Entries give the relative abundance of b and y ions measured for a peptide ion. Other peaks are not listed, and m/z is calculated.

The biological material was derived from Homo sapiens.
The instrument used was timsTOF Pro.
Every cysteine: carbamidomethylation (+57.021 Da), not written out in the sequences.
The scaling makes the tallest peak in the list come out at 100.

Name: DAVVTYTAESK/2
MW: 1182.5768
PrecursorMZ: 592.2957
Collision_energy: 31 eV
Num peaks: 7
434.225 57 y4
535.272 87 y5
698.336 41 y6
750.367 29 b7
799.383 100 y7
898.452 80 y8
997.520 66 y9

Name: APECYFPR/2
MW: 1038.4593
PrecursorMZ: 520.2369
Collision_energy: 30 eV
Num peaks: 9
272.172 32 y2
298.140 23 b3
419.240 20 y3
458.170 10 b4
582.303 92 y4
742.334 99 y5
768.302 20 b6
871.377 100 y6
968.429 13 y7

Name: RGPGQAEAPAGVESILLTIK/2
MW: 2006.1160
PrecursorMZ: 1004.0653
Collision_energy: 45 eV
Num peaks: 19
214.130 72 b2
260.197 72 y2
361.245 91 y3
368.204 44 b4
474.329 79 y4
496.263 61 b5
567.300 43 b6
587.413 49 y5
696.342 71 b7
767.379 30 b8
916.571 38 y8
935.469 51 b10
992.491 34 b11
1091.559 53 b12
1220.602 36 b13
1240.751 100 y12
1307.634 72 b14
1420.718 45 b15
1646.886 43 b17

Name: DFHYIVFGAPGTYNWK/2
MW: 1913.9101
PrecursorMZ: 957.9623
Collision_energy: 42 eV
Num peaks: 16
400.162 59 b3
447.235 46 y3
563.225 39 b4
610.298 54 y4
676.309 27 b5
775.377 55 b6
865.420 100 y7
922.446 27 b7
936.457 32 y8
993.479 17 y9
1050.504 22 b9
1140.547 43 y10
1204.579 12 b11
1239.616 37 y11
1305.626 25 b12
1352.700 24 y12

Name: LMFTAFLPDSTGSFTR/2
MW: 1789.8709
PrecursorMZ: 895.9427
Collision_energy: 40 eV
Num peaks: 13
392.200 54 b3
493.248 100 b4
564.285 34 b5
668.336 40 y6
711.353 29 b6
755.368 33 y7
824.438 35 b7
870.395 34 y8
967.448 84 y9
1080.532 28 y10
1227.600 40 y11
1298.638 27 y12
1546.754 23 y14

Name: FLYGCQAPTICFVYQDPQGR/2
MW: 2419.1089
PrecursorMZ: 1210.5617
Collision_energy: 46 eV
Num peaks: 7
457.252 57 y4
700.337 55 y6
769.334 92 b6
840.371 100 b7
863.401 71 y7
1269.568 93 y10
1382.652 45 y11

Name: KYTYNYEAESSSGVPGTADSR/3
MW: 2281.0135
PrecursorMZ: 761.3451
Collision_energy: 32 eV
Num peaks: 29
262.151 18 y2
275.135 23 y5++
352.172 28 y7++
448.215 21 y4
549.263 16 y5
560.765 2 y12++
581.756 28 b9++
606.284 12 y6
625.272 24 b10++
625.286 31 y13++
670.320 24 b5
703.337 100 y7
712.304 37 b12++
740.815 16 b13++
790.349 22 b14++
802.405 19 y8
833.383 30 b6
859.427 24 y9
945.411 6 y18++
946.459 20 y10
962.425 20 b7
1033.463 20 b8
1033.491 21 y11
1077.467 12 y20++
1120.523 23 y12
1162.505 16 b9
1249.537 11 b10
1480.623 24 b13
1579.691 15 b14

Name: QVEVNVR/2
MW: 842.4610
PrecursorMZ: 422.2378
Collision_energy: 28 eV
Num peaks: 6
274.187 70 y2
388.230 24 y3
456.245 82 b4
487.299 48 y4
616.341 100 y5
715.410 77 y6

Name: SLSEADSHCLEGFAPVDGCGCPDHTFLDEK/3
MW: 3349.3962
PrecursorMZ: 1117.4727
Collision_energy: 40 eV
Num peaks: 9
603.262 47 b6
651.335 34 y5
659.790 100 y11++
768.316 40 y13++
959.409 72 y17++
1101.521 49 y9
1125.975 47 y20++
1229.510 19 b11
1538.131 44 b28++

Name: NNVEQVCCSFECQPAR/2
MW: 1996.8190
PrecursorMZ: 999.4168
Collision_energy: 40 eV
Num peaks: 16
229.093 74 b2
328.162 100 b3
343.209 62 y3
457.204 92 b4
471.267 50 y4
585.263 71 b5
631.298 52 y5
684.331 58 b6
760.341 78 y6
844.362 29 b7
907.409 35 y7
994.441 28 y8
1091.424 48 b9
1154.472 61 y9
1314.502 42 y10
1541.629 21 y12